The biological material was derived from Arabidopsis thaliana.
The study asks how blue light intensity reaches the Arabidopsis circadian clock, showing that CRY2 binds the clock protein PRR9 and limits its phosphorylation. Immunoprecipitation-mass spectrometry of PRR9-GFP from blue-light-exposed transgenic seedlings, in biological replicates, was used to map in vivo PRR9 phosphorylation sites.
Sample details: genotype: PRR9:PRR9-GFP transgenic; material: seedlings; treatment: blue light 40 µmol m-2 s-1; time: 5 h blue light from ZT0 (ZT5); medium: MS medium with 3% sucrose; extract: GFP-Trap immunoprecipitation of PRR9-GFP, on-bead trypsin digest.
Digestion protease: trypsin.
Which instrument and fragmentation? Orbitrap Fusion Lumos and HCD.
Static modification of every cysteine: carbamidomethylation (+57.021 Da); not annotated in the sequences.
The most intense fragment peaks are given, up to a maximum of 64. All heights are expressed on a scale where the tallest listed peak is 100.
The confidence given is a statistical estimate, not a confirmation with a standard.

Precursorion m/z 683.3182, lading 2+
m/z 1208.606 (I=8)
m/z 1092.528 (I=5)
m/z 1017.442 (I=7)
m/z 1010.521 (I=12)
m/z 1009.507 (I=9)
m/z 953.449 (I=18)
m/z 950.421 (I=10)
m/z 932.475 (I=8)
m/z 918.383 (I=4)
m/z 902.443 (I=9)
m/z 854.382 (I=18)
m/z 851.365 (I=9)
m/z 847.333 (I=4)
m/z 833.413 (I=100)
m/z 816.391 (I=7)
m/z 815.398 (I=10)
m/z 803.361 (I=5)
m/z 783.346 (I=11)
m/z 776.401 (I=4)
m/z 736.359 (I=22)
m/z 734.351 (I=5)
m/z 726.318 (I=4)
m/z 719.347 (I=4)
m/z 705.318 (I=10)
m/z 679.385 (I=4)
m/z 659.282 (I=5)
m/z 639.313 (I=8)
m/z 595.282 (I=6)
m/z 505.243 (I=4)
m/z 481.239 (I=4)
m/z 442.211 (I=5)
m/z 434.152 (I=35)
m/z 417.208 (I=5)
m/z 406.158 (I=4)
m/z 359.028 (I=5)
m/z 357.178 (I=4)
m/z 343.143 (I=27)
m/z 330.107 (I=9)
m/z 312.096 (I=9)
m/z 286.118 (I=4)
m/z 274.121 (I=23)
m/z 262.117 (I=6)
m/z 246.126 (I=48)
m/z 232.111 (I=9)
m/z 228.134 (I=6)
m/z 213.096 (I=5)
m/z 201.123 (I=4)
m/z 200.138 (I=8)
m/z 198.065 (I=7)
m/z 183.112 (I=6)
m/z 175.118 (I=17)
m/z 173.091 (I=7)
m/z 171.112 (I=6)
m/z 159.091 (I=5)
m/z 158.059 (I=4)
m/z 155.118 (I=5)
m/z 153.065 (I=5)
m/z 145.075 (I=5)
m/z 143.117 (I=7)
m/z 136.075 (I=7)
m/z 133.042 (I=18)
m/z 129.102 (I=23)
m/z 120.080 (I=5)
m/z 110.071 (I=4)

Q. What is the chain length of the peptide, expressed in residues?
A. 12 residues in total.

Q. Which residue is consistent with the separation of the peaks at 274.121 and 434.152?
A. A difference of 160.031 is observed; it matches cysteine (C) with carbamidomethylation, residue mass 160.031.

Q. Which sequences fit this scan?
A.
  CLCVPPGTYGNK | 99%

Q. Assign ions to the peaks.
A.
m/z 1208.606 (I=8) [none]
m/z 1092.528 (I=5) [none]
m/z 1017.442 (I=7) [none]
m/z 1010.521 (I=12) [none]
m/z 1009.507 (I=9) [none]
m/z 953.449 (I=18) [none]
m/z 950.421 (I=10) [none]
m/z 932.475 (I=8) [y9]
m/z 918.383 (I=4) [none]
m/z 902.443 (I=9) [none]
m/z 854.382 (I=18) [none]
m/z 851.365 (I=9) [none]
m/z 847.333 (I=4) [none]
m/z 833.413 (I=100) [y8]
m/z 816.391 (I=7) [y8-17]
m/z 815.398 (I=10) [y8-18]
m/z 803.361 (I=5) [none]
m/z 783.346 (I=11) [none]
m/z 776.401 (I=4) [none]
m/z 736.359 (I=22) [y7]
m/z 734.351 (I=5) [none]
m/z 726.318 (I=4) [none]
m/z 719.347 (I=4) [none]
m/z 705.318 (I=10) [none]
m/z 679.385 (I=4) [none]
m/z 659.282 (I=5) [none]
m/z 639.313 (I=8) [y6]
m/z 595.282 (I=6) [none]
m/z 505.243 (I=4) [none]
m/z 481.239 (I=4) [y4]
m/z 442.211 (I=5) [none]
m/z 434.152 (I=35) [b3]
m/z 417.208 (I=5) [y8^2+]
m/z 406.158 (I=4) [a3]
m/z 359.028 (I=5) [none]
m/z 357.178 (I=4) [none]
m/z 343.143 (I=27) [none]
m/z 330.107 (I=9) [none]
m/z 312.096 (I=9) [none]
m/z 286.118 (I=4) [none]
m/z 274.121 (I=23) [b2]
m/z 262.117 (I=6) [none]
m/z 246.126 (I=48) [a2]
m/z 232.111 (I=9) [none]
m/z 228.134 (I=6) [none]
m/z 213.096 (I=5) [none]
m/z 201.123 (I=4) [none]
m/z 200.138 (I=8) [none]
m/z 198.065 (I=7) [none]
m/z 183.112 (I=6) [none]
m/z 175.118 (I=17) [none]
m/z 173.091 (I=7) [none]
m/z 171.112 (I=6) [none]
m/z 159.091 (I=5) [none]
m/z 158.059 (I=4) [none]
m/z 155.118 (I=5) [none]
m/z 153.065 (I=5) [none]
m/z 145.075 (I=5) [none]
m/z 143.117 (I=7) [none]
m/z 136.075 (I=7) [Y immonium]
m/z 133.042 (I=18) [a1]
m/z 129.102 (I=23) [y1-18]
m/z 120.080 (I=5) [none]
m/z 110.071 (I=4) [none]

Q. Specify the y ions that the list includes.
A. y4, y6, y7, y8 and y9.

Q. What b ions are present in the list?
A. b2 and b3.

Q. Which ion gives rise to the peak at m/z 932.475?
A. The signal at m/z 932.475 corresponds to y9, namely the last 9 residues (VPPGTYGNK), charge 1+.